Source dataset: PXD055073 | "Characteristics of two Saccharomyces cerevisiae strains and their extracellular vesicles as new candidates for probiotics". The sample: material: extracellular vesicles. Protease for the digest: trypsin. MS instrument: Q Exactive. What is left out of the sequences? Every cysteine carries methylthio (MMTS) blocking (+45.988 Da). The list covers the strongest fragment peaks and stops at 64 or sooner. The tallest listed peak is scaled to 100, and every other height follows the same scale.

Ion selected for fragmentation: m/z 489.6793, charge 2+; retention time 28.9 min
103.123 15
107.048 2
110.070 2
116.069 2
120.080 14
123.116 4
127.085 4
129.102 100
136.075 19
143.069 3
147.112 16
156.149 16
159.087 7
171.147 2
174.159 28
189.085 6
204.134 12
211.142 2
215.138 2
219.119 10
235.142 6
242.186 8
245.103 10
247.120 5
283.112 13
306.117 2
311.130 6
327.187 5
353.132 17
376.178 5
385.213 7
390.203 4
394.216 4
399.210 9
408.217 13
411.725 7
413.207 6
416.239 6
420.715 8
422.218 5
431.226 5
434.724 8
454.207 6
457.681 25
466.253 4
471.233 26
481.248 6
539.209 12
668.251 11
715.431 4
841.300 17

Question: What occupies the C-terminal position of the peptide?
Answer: K, that is, lysine.

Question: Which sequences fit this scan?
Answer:
#1 M(+15.99)YEWCGK | very high, 99%

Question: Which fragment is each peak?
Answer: 129.102 is y1-H2O | 136.075 is imm Y | 147.112 is y1 | 204.134 is y2 | 283.112 is a2 | 353.132 is y3 | 457.681 is precursor-CH4SO++ | 539.209 is y4 | 668.251 is y5

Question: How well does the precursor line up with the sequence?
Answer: The error is -0.5 ppm, given a calculated m/z of 489.6795.

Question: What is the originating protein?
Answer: 1,3-beta-glucanosyltransferase GAS1 (GAS1, P22146), residues 230 to 236.